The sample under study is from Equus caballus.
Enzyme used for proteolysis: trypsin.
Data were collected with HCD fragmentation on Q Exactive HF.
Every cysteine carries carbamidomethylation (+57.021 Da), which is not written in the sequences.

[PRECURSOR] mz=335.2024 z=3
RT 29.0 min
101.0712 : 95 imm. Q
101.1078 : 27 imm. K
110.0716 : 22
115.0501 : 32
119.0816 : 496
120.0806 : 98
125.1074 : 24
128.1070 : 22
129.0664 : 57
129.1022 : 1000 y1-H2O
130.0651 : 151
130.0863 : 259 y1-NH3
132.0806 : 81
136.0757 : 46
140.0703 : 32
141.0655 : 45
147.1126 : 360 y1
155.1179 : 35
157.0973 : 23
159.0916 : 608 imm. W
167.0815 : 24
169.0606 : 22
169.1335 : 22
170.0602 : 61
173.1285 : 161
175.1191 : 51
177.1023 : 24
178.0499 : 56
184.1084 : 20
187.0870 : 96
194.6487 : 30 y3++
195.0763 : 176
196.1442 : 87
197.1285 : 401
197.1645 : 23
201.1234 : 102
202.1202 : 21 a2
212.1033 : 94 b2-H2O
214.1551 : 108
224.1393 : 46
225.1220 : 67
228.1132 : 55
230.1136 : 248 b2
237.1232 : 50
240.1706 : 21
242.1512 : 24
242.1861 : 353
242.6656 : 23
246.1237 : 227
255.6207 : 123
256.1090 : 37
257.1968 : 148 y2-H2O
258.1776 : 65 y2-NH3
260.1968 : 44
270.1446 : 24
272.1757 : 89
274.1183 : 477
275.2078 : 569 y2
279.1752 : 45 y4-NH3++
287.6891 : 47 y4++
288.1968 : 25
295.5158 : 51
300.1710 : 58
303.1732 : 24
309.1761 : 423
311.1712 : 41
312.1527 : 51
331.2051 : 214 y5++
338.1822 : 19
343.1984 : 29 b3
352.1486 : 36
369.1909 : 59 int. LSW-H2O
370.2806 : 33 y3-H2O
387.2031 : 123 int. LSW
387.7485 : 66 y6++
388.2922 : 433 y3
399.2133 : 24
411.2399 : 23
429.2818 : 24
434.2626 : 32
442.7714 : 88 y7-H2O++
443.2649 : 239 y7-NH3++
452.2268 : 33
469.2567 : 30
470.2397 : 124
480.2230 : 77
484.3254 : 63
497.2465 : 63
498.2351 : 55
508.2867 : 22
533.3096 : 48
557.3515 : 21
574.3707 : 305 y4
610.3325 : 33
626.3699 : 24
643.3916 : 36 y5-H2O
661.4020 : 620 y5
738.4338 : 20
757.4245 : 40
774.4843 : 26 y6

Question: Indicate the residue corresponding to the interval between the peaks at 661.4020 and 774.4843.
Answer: A gap of 113.0823 fits leucine or isoleucine (L/I), residue mass 113.0841.

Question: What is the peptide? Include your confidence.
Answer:
1) TQLSWLKK - 0.99

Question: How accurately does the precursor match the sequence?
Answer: The m/z should be 335.2027 in theory, so the error is -0.8 ppm.

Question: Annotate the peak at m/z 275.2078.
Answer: m/z 275.2078 = y2; the last 2 residues (KK), charge 1+.

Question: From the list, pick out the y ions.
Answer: y1, y2, y3, y4, y5 and y6.